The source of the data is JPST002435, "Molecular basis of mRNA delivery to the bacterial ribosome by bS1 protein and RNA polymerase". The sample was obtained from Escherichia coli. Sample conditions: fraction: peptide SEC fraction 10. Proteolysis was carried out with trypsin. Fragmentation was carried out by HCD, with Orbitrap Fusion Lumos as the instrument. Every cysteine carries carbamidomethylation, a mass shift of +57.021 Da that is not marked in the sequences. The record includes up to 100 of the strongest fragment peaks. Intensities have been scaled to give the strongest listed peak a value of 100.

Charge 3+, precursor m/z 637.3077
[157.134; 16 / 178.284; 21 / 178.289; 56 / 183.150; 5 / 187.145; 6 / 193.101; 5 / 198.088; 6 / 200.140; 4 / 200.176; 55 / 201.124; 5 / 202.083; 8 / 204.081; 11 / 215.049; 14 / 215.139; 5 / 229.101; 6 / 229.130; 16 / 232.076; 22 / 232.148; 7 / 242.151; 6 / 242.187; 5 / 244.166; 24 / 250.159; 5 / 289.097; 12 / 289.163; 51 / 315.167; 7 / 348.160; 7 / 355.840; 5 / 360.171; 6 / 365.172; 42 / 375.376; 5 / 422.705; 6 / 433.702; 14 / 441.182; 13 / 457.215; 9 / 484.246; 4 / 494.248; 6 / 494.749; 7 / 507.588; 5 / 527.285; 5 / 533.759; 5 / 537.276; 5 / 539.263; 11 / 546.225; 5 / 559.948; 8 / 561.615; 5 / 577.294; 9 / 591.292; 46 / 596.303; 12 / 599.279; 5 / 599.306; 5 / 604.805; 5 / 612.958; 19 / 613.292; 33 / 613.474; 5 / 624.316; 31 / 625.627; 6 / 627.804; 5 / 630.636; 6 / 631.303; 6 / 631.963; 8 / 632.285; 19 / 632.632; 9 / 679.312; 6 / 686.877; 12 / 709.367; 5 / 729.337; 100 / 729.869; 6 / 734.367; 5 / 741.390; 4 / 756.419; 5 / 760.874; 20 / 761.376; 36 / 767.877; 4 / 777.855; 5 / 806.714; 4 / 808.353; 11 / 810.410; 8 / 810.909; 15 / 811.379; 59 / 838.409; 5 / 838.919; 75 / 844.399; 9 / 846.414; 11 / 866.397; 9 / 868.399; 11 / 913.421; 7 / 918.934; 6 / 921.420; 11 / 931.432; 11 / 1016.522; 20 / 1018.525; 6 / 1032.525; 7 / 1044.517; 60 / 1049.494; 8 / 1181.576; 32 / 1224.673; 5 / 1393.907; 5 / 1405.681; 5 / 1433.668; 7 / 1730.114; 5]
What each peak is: {"y2 +NR": 289.16, "y5 +PMD": 632.29, "y6 +P": 729.34, "y6^2+": 365.17, "y7 +H": 866.40, "y7^2+": 433.70, "y9^2+ +SL": 533.76, "b7": 844.40, "b7^2+": 422.71, "b8 +S": 931.43, "b9 +L": 1044.52, "b10 +H": 1181.58, "b10^2+": 591.29, "b14^2+": 811.38, "b15^2+ +N": 868.40, "y9-NH3": 1049.49, "b8-H2O": 913.42, "b8-H2O^2+": 457.22, "a9": 1016.52, "precursor-H2O^3+": 631.30, "internal-PPMD": 441.18}
Best hit: RMEAINESLHPPMDNR (confidence 0.90)
Modifications: none
Molecular formula: C78H128N26O26S2
Theoretical neutral mass: 1908.8935 Da
Error: +4.1 ppm
Explained intensity: 38%
Bonds covered: 7 of 15
Source protein: Arabinose operon regulatory protein (araC, P0A9E1)
Measured neutral mass: 1908.901 Da